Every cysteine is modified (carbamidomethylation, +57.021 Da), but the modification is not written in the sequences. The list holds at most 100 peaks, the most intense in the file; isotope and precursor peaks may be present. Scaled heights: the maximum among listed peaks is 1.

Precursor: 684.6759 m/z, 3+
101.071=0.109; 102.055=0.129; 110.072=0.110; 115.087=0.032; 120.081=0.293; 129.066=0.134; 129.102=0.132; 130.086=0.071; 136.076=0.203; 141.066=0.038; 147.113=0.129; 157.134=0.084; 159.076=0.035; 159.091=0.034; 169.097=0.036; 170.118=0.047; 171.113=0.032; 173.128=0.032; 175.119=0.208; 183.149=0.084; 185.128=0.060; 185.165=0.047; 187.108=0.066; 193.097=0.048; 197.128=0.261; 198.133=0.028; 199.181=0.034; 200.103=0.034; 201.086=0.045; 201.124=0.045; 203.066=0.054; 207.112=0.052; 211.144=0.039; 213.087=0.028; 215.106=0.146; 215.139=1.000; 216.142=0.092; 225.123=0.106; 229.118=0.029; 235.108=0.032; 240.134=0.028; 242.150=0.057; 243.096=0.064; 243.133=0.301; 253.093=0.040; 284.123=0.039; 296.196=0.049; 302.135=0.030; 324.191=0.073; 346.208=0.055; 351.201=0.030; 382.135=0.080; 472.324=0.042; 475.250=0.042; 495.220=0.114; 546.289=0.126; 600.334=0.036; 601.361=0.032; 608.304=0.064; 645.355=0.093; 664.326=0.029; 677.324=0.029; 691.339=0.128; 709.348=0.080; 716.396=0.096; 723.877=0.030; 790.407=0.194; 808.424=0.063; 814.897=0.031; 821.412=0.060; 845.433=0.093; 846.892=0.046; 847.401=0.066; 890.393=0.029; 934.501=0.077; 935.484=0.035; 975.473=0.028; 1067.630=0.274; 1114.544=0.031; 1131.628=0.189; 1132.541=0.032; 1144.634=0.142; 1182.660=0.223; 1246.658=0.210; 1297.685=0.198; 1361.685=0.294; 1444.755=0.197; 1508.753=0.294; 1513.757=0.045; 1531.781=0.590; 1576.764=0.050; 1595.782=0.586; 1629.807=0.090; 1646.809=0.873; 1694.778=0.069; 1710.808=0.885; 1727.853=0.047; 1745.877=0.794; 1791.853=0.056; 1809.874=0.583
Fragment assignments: {"175.119": "y1", "472.324": "y4", "601.361": "y5", "1131.628": "y9", "1246.658": "y10", "1361.685": "y11", "1508.753": "y12", "1595.782": "y13", "1710.808": "y14", "1809.874": "y15", "243.133": "b2", "1067.630": "y9-CH4SO", "1182.660": "y10-CH4SO", "1297.685": "y11-CH4SO", "1444.755": "y12-CH4SO", "1531.781": "y13-CH4SO", "1646.809": "y14-CH4SO", "847.401": "y14-NH3²⁺", "1745.877": "y15-CH4SO", "1791.853": "y15-H2O", "225.123": "b2-H2O", "324.191": "b3-H2O", "102.055": "a1", "215.139": "a2", "157.134": "internal AL-CO", "185.128": "internal AL", "201.086": "internal EA", "203.066": "internal DS", "207.112": "internal SF-CO", "235.108": "internal SF", "284.123": "internal VDS-H2O", "302.135": "internal VDS", "120.081": "Imm-F", "216.142": "a2 isotope"}
Best hit: EIVDSFDDM(ox)NLREALLR 99%
Chemical formula: C87H142N24O31S | Theoretical neutral mass: 2050.9994 Da | Matched intensity: 67% | Bonds covered: 10 of 16 | Organism: Danio rerio | Measured neutral mass: 2051.006 Da | Order not shown by the fragments: E1-I2, M9-R12, A14-L16

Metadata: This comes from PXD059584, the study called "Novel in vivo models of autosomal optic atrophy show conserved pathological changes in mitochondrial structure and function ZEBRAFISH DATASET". The sample comes from Danio rerio. Sample details: material: larval heads. Peptides were generated by digestion with trypsin. Instrument: Q Exactive. Fragments with a clear isotope pattern were recalculated as singly charged ions.